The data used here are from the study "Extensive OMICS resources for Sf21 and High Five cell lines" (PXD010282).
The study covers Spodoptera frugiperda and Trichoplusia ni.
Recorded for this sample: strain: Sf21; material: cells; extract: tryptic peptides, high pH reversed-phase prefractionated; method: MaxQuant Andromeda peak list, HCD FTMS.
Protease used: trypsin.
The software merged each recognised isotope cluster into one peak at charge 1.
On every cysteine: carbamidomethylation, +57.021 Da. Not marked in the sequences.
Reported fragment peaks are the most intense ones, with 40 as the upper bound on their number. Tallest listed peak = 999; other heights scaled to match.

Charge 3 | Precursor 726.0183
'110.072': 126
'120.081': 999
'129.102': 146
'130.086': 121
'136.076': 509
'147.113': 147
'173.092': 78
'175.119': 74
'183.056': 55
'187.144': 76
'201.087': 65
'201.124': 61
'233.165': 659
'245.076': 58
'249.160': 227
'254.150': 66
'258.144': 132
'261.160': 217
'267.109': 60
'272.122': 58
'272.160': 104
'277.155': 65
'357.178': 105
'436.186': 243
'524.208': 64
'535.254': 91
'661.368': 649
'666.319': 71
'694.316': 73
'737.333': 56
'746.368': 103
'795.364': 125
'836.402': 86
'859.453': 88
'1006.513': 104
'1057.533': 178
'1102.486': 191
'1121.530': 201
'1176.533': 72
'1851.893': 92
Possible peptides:
1. FLTGLAADHEPTQM(ox)LVCEK (90%)
Modifications: oxidation on M14
Formula: C94H150N24O31S2
Calculated monoisotopic mass: 2175.0340 Da
Matched intensity: 55%
Bonds covered: 6 of 18
Observed mass: 2175.033 Da
Residues whose order the peaks leave open: F1-L2, T3-D8, H9-E10, P11-L15, C17-E18
Ion assignments: 110.072 imm H, 120.081 imm F, 129.102 y1-18, 130.086 y1-17, 147.113 y1, 233.165 a2, 254.150 internal LTG-18, 258.144 y2-18, 261.160 b2, 267.109 internal HE, 272.160 internal LTG, 436.186 y3, 535.254 y4, 694.316 y11^2, 1057.533 y9-64, 1121.530 y9, 1851.893 y17-64